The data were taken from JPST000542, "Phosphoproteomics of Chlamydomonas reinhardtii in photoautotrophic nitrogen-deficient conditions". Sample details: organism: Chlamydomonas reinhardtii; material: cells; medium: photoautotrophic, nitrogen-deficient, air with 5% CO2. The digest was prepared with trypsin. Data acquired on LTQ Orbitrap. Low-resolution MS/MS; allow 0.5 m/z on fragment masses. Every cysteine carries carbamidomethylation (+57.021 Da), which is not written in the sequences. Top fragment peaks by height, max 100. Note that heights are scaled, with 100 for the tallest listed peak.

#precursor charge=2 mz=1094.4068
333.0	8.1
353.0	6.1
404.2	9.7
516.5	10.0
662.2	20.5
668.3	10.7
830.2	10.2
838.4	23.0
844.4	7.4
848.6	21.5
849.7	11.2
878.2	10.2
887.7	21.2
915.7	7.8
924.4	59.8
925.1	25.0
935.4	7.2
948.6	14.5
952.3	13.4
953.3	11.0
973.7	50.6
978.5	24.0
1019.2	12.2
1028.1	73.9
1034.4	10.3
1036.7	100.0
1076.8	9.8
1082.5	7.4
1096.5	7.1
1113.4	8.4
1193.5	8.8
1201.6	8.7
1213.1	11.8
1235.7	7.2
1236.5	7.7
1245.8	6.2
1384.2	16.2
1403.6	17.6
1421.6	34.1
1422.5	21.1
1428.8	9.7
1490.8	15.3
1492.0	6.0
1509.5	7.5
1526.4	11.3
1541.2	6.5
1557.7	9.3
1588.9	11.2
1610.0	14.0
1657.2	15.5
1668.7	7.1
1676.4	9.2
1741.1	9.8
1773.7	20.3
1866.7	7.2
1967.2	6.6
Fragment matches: 924.4 [y18-H3PO4 2+]; 973.7 [y18 2+]; 1421.6 [y13]; 838.4 [y16-H3PO4 2+]; 848.6 [y8]; 887.7 [y16 2+]; 1422.5 [y13 iso1]; 662.2 [y6]; 1773.7 [y16]; 1403.6 [y13-H2O]; 1526.4 [b14]; 849.7 [y8 iso1]; 404.2 [y4]; 1557.7 [b15-H3PO4]; 1193.5 [b11-H2O]; 1113.4 [b11-H3PO4]; 333.0 [y3]; 1509.5 [b14-NH3]; 1082.5 [b10]; 1235.7 [y11]; 935.4 [b9-H2O]
Best hit: LEGDGQS[+79.9663]GEEEEGEEEAEGK
Certainty: 0.99
Chemical formula: C82H127N22O46P; Calculated monoisotopic mass: 2186.8012 Da; Mass error: -1.0 ppm; Intensity explained: 42%; Measured neutral mass: 2186.799 Da